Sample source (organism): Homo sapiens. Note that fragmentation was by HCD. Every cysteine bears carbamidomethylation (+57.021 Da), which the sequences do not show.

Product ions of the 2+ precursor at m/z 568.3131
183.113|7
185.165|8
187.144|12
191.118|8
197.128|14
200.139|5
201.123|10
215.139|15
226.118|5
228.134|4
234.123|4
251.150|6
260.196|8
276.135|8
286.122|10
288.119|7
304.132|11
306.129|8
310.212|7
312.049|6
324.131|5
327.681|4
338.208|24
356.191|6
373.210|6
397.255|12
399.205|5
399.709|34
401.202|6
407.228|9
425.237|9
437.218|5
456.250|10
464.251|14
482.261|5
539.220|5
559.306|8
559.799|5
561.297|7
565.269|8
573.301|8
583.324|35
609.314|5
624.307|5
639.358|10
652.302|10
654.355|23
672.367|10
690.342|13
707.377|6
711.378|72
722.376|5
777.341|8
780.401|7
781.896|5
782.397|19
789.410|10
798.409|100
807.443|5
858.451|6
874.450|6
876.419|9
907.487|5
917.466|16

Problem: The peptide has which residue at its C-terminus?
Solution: Residue: lysine (K).

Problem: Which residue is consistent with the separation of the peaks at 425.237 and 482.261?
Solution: The spacing comes out at 57.024. That corresponds to glycine (G), residue mass 57.021.

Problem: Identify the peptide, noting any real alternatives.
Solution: [Gln->pyro-Glu]-QLLSGAGEHLK (confident)

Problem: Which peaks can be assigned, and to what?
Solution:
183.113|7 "int LS-H2O"
185.165|8 "unknown"
187.144|12 "unknown"
191.118|8 "unknown"
197.128|14 "a2"
200.139|5 "unknown"
201.123|10 "int LS"
215.139|15 "unknown"
226.118|5 "unknown"
228.134|4 "unknown"
234.123|4 "unknown"
251.150|6 "int HL"
260.196|8 "y2"
276.135|8 "unknown"
286.122|10 "unknown"
288.119|7 "unknown"
304.132|11 "unknown"
306.129|8 "unknown"
310.212|7 "a3"
312.049|6 "unknown"
324.131|5 "int GEH"
327.681|4 "y6++"
338.208|24 "b3"
356.191|6 "y7++"
373.210|6 "unknown"
397.255|12 "y3"
399.205|5 "unknown"
399.709|34 "y8++"
401.202|6 "unknown"
407.228|9 "b4-H2O"
425.237|9 "b4"
437.218|5 "unknown"
456.250|10 "y9++"
464.251|14 "b5-H2O"
482.261|5 "b5"
539.220|5 "unknown"
559.306|8 "parent-H2O++"
559.799|5 "parent-NH3++"
561.297|7 "unknown"
565.269|8 "unknown"
573.301|8 "unknown"
583.324|35 "y5"
609.314|5 "unknown"
624.307|5 "unknown"
639.358|10 "unknown"
652.302|10 "unknown"
654.355|23 "y6"
672.367|10 "unknown"
690.342|13 "unknown"
707.377|6 "unknown"
711.378|72 "y7"
722.376|5 "unknown"
777.341|8 "unknown"
780.401|7 "y8-H2O"
781.896|5 "unknown"
782.397|19 "unknown"
789.410|10 "unknown"
798.409|100 "y8"
807.443|5 "unknown"
858.451|6 "unknown"
874.450|6 "unknown"
876.419|9 "b9"
907.487|5 "unknown"
917.466|16 "unknown"

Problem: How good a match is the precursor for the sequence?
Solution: Against the calculated m/z of 568.3089, the error is +7.3 ppm.

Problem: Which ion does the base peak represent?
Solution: The ion y8 accounts for m/z 798.409: the last 8 residues (SGAGEHLK), charge 1+.

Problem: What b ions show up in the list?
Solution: b3, b4, b5 and b9.

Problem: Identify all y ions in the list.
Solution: y2, y3, y5, y6, y7, y8 and y9.